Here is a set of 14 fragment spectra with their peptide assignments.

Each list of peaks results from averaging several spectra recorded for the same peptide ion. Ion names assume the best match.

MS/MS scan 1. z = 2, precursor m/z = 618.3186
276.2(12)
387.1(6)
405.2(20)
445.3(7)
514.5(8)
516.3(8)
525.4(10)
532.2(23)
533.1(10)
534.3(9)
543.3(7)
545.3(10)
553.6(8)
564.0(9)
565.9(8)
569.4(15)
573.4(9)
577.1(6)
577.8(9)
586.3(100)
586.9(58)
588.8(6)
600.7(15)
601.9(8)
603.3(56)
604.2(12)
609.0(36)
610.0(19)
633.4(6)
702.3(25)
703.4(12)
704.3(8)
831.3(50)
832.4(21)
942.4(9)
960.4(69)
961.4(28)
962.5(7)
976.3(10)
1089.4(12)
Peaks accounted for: b2 (276.2), b3-H2O (387.1), b3 (405.2), y4 (445.3), y5 (532.2), y5 iso1 (533.1), b10^2 or y10^2 (545.3), y6 (603.3), y6 iso1 (604.2), precursor-H2O^2 (609.0), y7 (702.3), y7 iso1 (703.4), y8 (831.3), y8 iso1 (832.4), y9-H2O (942.4), y9 (960.4), y9 iso1 (961.4), b9 (976.3), b10 (1089.4)
Best match: M[Oxidation]KEEVASGQIK
Confidence: confident, 99%
Share of listed intensity explained: 56%
Cleavages seen: 8 of 10

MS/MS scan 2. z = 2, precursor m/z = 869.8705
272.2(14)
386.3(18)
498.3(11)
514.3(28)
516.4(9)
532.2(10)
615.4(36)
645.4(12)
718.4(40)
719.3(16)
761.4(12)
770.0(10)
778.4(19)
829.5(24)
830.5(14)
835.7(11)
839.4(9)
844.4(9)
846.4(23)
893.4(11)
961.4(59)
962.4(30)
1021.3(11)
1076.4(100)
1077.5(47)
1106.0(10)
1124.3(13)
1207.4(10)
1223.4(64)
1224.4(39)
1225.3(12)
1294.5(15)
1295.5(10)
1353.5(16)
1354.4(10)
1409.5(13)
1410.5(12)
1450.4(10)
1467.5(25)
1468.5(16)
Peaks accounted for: y2 (272.2), y3 (386.3), b5-H2O (498.3), y5 (514.3), b5 (516.4), y6 (615.4), b6-H2O (645.4), y7 (718.4), y7 iso1 (719.3), y14^2 (770.0), b7 (778.4), y8 (846.4), b8 (893.4), y9 (961.4), y9 iso1 (962.4), b9 (1021.3), y10 (1076.4), y10 iso1 (1077.5), b10 (1124.3), b11-H2O (1207.4), y11 (1223.4), y11 iso1 (1224.4), y12 (1294.5), y12 iso1 (1295.5), b13 (1353.5), b13 iso1 (1354.4), y13 (1409.5), y13 iso1 (1410.5), b14-NH3 (1450.4), b14 (1467.5), b14 iso1 (1468.5)
Best match: LSEDAFDDQCTGANPR
Confidence: confident, 99%
Share of listed intensity explained: 87%
Cleavages seen: 12 of 15

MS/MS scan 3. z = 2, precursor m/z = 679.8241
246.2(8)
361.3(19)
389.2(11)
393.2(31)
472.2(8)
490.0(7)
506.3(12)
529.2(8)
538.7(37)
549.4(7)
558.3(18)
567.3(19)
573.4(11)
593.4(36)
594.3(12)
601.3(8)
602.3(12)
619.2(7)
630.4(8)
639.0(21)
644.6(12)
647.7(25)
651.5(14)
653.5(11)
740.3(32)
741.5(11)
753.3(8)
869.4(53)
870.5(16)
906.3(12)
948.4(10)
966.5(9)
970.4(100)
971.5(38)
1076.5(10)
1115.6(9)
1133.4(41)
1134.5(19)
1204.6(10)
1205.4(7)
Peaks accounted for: y2 (246.2), b4 (389.2), y3 (393.2), b5-H2O (472.2), y4 (506.3), y9-H2O^2 (558.3), y9^2 (567.3), y5 (593.4), y5 iso1 (594.3), b6-H2O (601.3), b6 (619.2), y11^2 (651.5), y6 (740.3), y7 (869.4), y7 iso1 (870.5), b9-H2O (948.4), b9 (966.5), y8 (970.4), y8 iso1 (971.5), y9 (1133.4), y9 iso1 (1134.5), y10 (1204.6), y10 iso1 (1205.4)
Best match: GPAYTEM[Oxidation]SLFAR
Confidence: confident, 99%
Share of listed intensity explained: 70%
Cleavages seen: 10 of 11

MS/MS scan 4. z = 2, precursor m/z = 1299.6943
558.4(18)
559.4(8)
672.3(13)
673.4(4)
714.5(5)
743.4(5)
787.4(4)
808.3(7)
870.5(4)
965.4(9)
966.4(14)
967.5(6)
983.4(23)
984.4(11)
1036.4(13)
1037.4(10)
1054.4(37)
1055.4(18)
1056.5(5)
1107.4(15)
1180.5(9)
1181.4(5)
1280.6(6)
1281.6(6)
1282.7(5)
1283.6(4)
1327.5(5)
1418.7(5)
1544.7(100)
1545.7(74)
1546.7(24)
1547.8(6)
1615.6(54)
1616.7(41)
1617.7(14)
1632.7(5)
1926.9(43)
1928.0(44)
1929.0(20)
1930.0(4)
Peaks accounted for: y6 (558.4), y6 iso1 (559.4), b6 (672.3), b6 iso1 (673.4), y8 (808.3), b8 (870.5), b9-H2O (965.4), y10 or b9-NH3 (966.4), b9 (983.4), b9 iso1 (984.4), b10-H2O or y21-H2O^2 (1036.4), b10 (1054.4), b10 iso1 (1055.4), y12 (1180.5), y12 iso1 (1181.4), b14 (1418.7), y16 (1544.7), y16 iso1 (1545.7), y17 (1615.6), y17 iso1 (1616.7), y20 (1926.9), y20 iso1 (1928.0)
Best match: LPVAQYPTIAPPAVTISASYPGADAK
Confidence: fairly confident, 90%
Share of listed intensity explained: 79%
Cleavages seen: 7 of 25

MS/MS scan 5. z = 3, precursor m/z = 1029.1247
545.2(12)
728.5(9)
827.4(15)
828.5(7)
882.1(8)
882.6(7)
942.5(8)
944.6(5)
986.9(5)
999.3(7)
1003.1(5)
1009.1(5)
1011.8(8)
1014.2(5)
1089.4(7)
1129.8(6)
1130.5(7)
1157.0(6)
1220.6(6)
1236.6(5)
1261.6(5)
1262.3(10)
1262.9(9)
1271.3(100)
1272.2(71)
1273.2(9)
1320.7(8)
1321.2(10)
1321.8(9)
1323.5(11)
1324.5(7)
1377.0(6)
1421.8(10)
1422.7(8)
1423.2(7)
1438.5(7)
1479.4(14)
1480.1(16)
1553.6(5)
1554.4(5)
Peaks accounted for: b5 (545.2), y5 (728.5), y6 (827.4), y6 iso1 (828.5), b16^2 (882.1), y15^2 (986.9), y8 (1089.4), b20^2 (1129.8), y19^2 (1157.0), y9 (1236.6), y21-H2O^2 or y21-NH3^2 (1262.3), y21^2 (1271.3), y22^2 (1320.7), y10 (1323.5), y10 iso1 (1324.5), y23-H2O^2 (1377.0), y24^2 (1421.8), y11 (1438.5), y25^2 (1479.4), y12 (1553.6), y12 iso1 (1554.4)
Best match: KDAMVPMGGLLC[Carbamidomethyl]MKDDSFFDVYTEC[Carbamidomethyl]R
Confidence: confident, 99%
Share of listed intensity explained: 56%
Cleavages seen: 13 of 25

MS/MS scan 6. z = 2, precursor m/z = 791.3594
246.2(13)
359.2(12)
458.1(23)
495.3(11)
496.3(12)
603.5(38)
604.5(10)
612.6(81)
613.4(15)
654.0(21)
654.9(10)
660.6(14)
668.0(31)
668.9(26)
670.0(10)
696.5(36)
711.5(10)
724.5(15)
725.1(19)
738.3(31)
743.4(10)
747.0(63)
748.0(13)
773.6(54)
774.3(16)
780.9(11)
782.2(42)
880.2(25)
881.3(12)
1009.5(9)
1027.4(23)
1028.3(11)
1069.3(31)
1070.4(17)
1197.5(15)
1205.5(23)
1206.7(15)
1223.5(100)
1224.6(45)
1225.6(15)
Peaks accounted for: b2 (246.2), b3 (359.2), y11^2 (612.6), b11^2 (668.0), b12^2 (696.5), y7 (743.4), b13^2 (747.0), precursor-H2O^2 (782.2), y8 (880.2), y8 iso1 (881.3), y9 (1027.4), y9 iso1 (1028.3), b9 (1069.3), b9 iso1 (1070.4), b10 (1197.5), y11-H2O (1205.5), y11-H2O iso1 (1206.7), y11 (1223.5), y11 iso1 (1224.6)
Best match: MNIPVFHDDQHGTA
Confidence: confident, 99%
Share of listed intensity explained: 61%
Cleavages seen: 10 of 13

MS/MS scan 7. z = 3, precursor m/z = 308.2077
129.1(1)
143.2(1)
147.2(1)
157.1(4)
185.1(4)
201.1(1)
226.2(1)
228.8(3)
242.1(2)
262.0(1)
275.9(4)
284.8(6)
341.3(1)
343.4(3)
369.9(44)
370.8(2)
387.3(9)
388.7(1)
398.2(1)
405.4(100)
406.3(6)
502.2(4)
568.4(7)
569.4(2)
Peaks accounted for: a2 (157.1), b2 (185.1), y5^2 (284.8), y3 (343.4), y7^2 (369.9), y8^2 (405.4), y5 (568.4), y5 iso1 (569.4)
Best match: IAGLPKPVK
Confidence: confident, 99%
Share of listed intensity explained: 81%
Cleavages seen: 4 of 8

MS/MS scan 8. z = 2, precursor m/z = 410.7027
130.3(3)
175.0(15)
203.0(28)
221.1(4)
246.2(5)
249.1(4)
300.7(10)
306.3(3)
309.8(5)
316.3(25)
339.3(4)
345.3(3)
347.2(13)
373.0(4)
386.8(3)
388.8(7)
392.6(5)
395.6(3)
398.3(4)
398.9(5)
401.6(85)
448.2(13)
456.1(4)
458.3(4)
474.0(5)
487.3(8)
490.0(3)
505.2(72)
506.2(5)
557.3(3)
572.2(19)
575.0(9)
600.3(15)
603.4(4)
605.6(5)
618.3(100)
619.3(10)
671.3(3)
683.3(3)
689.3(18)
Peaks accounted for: y1 or a2 (175.0), b2 (203.0), y6-H2O^2 (300.7), y6^2 (309.8), b3 (316.3), y3 (347.2), b4 (373.0), precursor-H2O^2 (401.6), y4 (448.2), b5-H2O (456.1), y5-H2O (487.3), y5 (505.2), y5 iso1 (506.2), y6-H2O (600.3), y6 (618.3), y6 iso1 (619.3), y7-H2O (671.3), y7 (689.3)
Best match: MALGTGDR
Confidence: confident, 99%
Share of listed intensity explained: 80%
Cleavages seen: 5 of 7

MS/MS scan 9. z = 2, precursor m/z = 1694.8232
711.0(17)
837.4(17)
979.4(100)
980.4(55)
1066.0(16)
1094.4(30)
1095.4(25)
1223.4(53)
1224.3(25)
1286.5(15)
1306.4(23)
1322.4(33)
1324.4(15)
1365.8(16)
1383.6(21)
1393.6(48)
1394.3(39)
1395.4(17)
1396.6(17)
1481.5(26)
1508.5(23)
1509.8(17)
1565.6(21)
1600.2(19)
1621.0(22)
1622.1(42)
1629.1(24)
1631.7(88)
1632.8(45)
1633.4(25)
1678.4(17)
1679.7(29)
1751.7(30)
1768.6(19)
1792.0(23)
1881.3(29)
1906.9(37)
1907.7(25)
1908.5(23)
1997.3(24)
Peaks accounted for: b8-H2O (837.4), y9 (979.4), y9 iso1 (980.4), y10 (1094.4), y10 iso1 (1095.4), y11 (1223.4), y11 iso1 (1224.3), y12 (1322.4), y25^2 (1324.4), b13 (1383.6), y13 (1393.6), y14 (1508.5), y28^2 (1509.8), b16-NH3 (1679.7), y17 (1792.0), y18 (1906.9)
Best match: NAQGELEIQVGDEVDVALDAVEDGFGETLLSR
Confidence: fairly confident, 90%
Share of listed intensity explained: 46%
Cleavages seen: 11 of 31

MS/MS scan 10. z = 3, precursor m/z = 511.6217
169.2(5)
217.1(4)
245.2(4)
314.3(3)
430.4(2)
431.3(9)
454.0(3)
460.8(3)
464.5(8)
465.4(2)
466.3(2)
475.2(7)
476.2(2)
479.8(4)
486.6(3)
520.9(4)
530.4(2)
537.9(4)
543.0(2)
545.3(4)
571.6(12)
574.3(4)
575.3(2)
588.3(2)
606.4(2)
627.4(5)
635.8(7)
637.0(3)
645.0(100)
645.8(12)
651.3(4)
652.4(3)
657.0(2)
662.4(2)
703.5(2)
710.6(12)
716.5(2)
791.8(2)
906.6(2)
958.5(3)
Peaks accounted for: a2 (217.1), b2 (245.2), y4 (431.3), b8^2 (454.0), y9^2 (464.5), b4-H2O (475.2), b4-H2O iso1 (476.2), y10^2 (520.9), y5 (530.4), y11^2 (571.6), b5 (606.4), y6 (627.4), y12^2 (645.0), y13^2 (710.6), b8 (906.6)
Best match: LMFTIGKDPVVANK
Confidence: confident, 99%
Share of listed intensity explained: 68%
Cleavages seen: 8 of 13

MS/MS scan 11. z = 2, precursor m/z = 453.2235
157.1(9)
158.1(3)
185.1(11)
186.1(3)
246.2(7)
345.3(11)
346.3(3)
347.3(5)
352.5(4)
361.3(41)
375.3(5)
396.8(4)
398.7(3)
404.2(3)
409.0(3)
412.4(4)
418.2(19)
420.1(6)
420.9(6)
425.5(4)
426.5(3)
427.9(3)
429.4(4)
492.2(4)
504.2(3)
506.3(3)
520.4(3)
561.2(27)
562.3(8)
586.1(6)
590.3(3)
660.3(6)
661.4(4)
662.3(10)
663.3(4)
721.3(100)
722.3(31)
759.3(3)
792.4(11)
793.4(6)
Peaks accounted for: a2 (157.1), b2 (185.1), y2 (246.2), b3 (345.3), y6^2 (361.3), y3 (375.3), y7^2 (396.8), y4 (504.2), y5 (561.2), y5 iso1 (562.3), b6 (660.3), y6 (721.3), y6 iso1 (722.3), b7 (759.3), y7 (792.4), y7 iso1 (793.4)
Best match: LAC[Carbamidomethyl]GEEVK
Confidence: confident, 99%
Share of listed intensity explained: 72%
Cleavages seen: 7 of 7

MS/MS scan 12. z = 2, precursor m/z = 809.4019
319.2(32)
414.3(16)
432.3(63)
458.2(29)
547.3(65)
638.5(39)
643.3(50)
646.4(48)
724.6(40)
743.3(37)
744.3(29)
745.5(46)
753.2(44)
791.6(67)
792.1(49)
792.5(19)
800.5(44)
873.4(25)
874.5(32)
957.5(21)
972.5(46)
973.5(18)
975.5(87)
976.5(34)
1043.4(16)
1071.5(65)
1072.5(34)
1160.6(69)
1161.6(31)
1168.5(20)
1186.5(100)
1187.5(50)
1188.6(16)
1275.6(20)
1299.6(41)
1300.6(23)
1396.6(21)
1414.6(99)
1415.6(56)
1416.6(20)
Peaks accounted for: y3 (319.2), y4-H2O (414.3), y4 (432.3), b5 (458.2), y5 (547.3), y12^2 (638.5), b7 (643.3), y6 (646.4), y14^2 (724.6), y7 (745.5), y15^2 (753.2), precursor-H2O^2 (800.5), b9 (873.4), y8 (874.5), y9-H2O (957.5), b10 (972.5), b10 iso1 (973.5), y9 (975.5), y9 iso1 (976.5), b11 (1071.5), b11 iso1 (1072.5), y11 (1160.6), y11 iso1 (1161.6), b12-H2O (1168.5), b12 (1186.5), b12 iso1 (1187.5), y12 (1275.6), b13 (1299.6), b13 iso1 (1300.6), b14-H2O (1396.6), b14 (1414.6), b14 iso1 (1415.6)
Best match: LGGDDGKTEVVDIDGK
Confidence: confident, 99%
Share of listed intensity explained: 85%
Cleavages seen: 12 of 15

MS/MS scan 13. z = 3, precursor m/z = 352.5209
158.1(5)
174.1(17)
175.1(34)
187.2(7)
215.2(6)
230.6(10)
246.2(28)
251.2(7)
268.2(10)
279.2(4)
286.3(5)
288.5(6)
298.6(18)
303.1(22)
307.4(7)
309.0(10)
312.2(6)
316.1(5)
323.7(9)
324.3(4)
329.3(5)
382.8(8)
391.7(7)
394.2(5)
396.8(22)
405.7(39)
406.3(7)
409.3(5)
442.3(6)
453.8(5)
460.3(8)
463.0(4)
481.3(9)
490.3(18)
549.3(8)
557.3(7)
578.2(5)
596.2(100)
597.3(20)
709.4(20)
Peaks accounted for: y1-NH3 (158.1), y3^2 (174.1), y1 (175.1), y4^2 (230.6), y2 (246.2), b2 (251.2), y5-H2O^2 (279.2), b5^2 (298.6), a3 (324.3), y3-H2O (329.3), b7-H2O^2 (396.8), b7^2 (405.7), y4-H2O (442.3), y4 (460.3), b4 (481.3), y5-H2O (557.3), b5 (596.2), b5 iso1 (597.3), b6 (709.4)
Best match: LHTEDITAR
Confidence: confident, 99%
Share of listed intensity explained: 68%
Cleavages seen: 6 of 8

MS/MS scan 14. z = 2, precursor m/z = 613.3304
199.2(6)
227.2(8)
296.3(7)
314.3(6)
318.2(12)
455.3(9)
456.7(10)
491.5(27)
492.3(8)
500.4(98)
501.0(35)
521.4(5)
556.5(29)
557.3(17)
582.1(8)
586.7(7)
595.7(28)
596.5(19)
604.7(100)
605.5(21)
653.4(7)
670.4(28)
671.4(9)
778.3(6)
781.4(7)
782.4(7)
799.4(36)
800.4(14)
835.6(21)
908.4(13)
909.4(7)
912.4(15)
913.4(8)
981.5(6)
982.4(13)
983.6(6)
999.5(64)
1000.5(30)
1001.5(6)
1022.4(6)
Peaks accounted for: a2 (199.2), b2 (227.2), b3-H2O (296.3), b3 (314.3), y3 (318.2), y4 (455.3), y8^2 (456.7), y9-H2O^2 (491.5), y9^2 (500.4), b5 or y5 (556.5), precursor-H2O^2 (604.7), y6 or b6 (670.4), y7-H2O (781.4), y7 (799.4), y7 iso1 (800.4), b8 (908.4), b8 iso1 (909.4), y8 (912.4), y8 iso1 (913.4), y9-H2O (981.5), y9-NH3 (982.4), y9-NH3 iso1 (983.6), y9 (999.5), y9 iso1 (1000.5)
Best match: LLSLENTHNGK
Confidence: confident, 99%
Share of listed intensity explained: 73%
Cleavages seen: 5 of 10

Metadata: Species sampled: Escherichia coli. The fragmentation method was CID. MS2 resolution: low (0.5 m/z tolerance).